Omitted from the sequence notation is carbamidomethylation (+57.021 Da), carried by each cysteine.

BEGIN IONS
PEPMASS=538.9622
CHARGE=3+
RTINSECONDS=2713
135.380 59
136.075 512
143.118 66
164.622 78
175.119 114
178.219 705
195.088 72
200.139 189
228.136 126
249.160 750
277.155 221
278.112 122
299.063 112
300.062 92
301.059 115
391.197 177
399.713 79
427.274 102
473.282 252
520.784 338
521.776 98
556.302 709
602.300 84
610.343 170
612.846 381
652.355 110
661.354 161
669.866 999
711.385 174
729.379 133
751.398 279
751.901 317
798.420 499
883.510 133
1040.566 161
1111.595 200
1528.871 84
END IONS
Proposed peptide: LYNLAK[GG]STHGQLR
Reliability: near certain, 99%
Molecular formula: C70H115N23O21; Monoisotopic mass: 1613.8638 Da; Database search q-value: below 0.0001; Protein: Deubiquitinating protein VCPIP1 (VCPIP1, Q96JH7); Location: 491-503; Neutral mass: 1613.865 Da
Marked peaks: 669.866 (y11²⁺) | 249.160 (a2) | 556.302 (y9²⁺) | 136.075 (Y immonium) | 798.420 (y7) | 612.846 (y10²⁺) | 520.784 (y8²⁺) | 751.901 (y12²⁺ iso1) | 751.398 (y12²⁺) | 473.282 (y4) | 277.155 (b2) | 1111.595 (y9) | 200.139 (int. NL-CO) | 391.197 (b3) | 711.385 (y6) | 610.343 (y5) | 661.354 (y11-NH3²⁺) | 1040.566 (y8) | 228.136 (int. NL) | 278.112 (int. YN) | 175.119 (y1) | 399.713 (y7²⁺) | 195.088 (int. HG)

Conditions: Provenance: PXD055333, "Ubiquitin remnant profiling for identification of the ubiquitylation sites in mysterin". Sampled organism(s): Homo sapiens. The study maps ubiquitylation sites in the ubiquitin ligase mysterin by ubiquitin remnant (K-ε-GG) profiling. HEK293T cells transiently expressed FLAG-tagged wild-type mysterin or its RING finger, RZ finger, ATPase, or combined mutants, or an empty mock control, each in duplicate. Sample details: strain: HEK293T; material: cells; genotype: mysterin RING finger mutant (H4014N) overexpression; extract: K-ε-GG ubiquitin remnant peptide enrichment. Cleaved with trypsin. The mass spectrometer used was Orbitrap Fusion Lumos, with HCD as the fragmentation method.